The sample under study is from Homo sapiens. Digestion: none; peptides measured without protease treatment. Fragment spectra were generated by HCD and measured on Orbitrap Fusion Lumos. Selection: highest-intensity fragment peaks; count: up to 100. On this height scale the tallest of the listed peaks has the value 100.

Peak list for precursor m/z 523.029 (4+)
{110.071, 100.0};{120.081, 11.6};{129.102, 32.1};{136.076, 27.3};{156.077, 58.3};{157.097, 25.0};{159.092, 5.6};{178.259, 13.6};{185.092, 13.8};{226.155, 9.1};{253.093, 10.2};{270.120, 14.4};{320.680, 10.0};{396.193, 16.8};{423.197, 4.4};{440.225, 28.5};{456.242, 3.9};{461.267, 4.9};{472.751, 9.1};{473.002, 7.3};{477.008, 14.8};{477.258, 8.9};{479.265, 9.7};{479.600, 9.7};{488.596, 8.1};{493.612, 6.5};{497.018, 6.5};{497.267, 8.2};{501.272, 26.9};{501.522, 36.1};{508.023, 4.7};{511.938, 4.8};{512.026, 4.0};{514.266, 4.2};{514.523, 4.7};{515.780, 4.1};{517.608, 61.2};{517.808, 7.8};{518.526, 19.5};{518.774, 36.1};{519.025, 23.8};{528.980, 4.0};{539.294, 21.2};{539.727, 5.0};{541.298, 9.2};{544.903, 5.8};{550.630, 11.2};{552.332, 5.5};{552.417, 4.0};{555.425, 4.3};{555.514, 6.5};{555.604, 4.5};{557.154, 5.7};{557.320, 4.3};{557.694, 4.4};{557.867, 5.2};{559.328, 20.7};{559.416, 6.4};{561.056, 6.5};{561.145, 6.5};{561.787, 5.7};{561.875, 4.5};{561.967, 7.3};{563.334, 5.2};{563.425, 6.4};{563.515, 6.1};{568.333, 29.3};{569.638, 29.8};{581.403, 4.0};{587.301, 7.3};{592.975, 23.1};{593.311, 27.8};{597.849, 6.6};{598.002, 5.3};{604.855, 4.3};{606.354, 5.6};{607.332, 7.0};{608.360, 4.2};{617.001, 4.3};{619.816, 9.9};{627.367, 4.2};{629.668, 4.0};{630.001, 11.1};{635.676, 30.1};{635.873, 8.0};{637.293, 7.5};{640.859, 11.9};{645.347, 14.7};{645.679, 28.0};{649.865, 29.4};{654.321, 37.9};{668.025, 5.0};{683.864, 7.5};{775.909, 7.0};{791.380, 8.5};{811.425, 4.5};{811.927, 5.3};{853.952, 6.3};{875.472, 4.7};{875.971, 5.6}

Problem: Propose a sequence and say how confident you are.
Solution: SPKGNRPAILTYHDVGLNH, 99%

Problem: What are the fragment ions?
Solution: 156.077 (y1); 270.120 (y2); 440.225 (y4); 539.294 (y5); 654.321 (y6); 791.380 (y7); 396.193 (y7++); 592.975 (y16+++); 635.676 (y17+++); 477.008 (y17++++); 668.025 (y18+++); 501.272 (y18++++); 185.092 (b2); 157.097 (b3++); 320.680 (b6++); 461.267 (b9++); 517.808 (b10++); 568.333 (b11++); 649.865 (b12++); 479.265 (b13+++); 775.909 (b14++); 517.608 (b14+++); 550.630 (b15+++); 853.952 (b16++); 569.638 (b16+++); 607.332 (b17+++); 645.347 (b18+++); 253.093 (y2-NH3); 423.197 (y4-NH3); 637.293 (y6-NH3); 559.328 (b11-H2O++); 640.859 (b12-H2O++); 518.526 (precursor-H2O++++); 518.774 (precursor-NH3++++); 226.155 (int. PK); 110.071 (imm. H); 136.076 (imm. Y); 477.258 (y17++++ isotope); 479.600 (b13+++ isotope); 501.522 (y18++++ isotope); 519.025 (precursor-NH3++++ isotope); 593.311 (y16+++ isotope); 645.679 (b18+++ isotope)